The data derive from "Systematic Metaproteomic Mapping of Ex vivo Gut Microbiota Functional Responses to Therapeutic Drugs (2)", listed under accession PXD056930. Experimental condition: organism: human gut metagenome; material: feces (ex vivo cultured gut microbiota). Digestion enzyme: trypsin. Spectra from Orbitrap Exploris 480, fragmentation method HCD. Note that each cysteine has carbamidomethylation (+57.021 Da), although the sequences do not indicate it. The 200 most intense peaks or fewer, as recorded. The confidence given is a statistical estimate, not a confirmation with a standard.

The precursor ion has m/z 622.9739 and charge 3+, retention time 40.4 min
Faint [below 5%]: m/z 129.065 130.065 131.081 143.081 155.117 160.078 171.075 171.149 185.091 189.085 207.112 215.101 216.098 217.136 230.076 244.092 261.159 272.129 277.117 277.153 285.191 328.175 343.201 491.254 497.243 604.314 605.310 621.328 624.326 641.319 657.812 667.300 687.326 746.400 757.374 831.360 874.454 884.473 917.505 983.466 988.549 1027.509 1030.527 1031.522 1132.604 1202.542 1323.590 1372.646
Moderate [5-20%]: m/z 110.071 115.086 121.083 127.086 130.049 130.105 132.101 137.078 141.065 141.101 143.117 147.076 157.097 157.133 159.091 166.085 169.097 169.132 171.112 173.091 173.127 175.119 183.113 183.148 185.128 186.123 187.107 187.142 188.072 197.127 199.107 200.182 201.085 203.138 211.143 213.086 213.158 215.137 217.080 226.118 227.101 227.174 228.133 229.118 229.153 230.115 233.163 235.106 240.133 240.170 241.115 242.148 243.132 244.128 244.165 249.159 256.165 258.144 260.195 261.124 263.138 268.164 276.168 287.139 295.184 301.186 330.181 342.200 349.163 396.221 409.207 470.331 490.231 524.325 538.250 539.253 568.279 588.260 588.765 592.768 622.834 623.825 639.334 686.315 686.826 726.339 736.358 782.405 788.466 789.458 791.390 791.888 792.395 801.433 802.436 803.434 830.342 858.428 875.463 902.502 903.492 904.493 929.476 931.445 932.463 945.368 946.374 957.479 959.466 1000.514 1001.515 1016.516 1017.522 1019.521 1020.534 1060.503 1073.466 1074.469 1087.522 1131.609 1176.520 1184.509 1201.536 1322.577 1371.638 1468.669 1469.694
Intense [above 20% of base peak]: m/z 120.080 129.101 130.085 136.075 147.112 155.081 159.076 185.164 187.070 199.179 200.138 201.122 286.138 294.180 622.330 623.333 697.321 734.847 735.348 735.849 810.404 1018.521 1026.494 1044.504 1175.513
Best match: DAVIPGLQKDYEEDFK
Probability: 0.50
Next best: DAVIPGIQKDYEEDFK 0.50
Peak assignments (top candidate): 147.112: y1+ | 294.180: y2+ | 409.207: y3+ | 538.250: y4+ | 667.300: y5+ | 830.342: y6+ | 945.368: y7+ | 1073.466: y8+ | 1201.536: y9+ | 657.812: y10++ | 1371.638: y11+ | 686.315: y11++ | 1468.669: y12+ | 734.847: y12++ | 791.390: y13++ | 187.070: b2+ | 286.138: b3+ | 129.101: y1-H2O+ | 130.085: y1-NH3+ | 276.168: y2-H2O+ | 277.153: y2-NH3+ | 1184.509: y9-NH3+ | 726.339: y12-NH3++ | 159.076: a2+ | 258.144: a3+ | 268.164: int IPG | 396.221: int PGLQ | 120.080: F immonium | 136.075: Y immonium | 121.083: F immonium M+1 | 137.078: Y immonium M+1 | 160.078: a2+ M+1 | 188.072: b2+ M+1 | 287.139: b3+ M+1 | 295.184: y2+ M+1 | 735.348: y12++ M+1 | 735.849: y12++ M+2 | 791.888: y13++ M+1 | 792.395: y13++ M+2 | 946.374: y7+ M+1 | 1074.469: y8+ M+1 | 1202.542: y9+ M+1 | 1372.646: y11+ M+1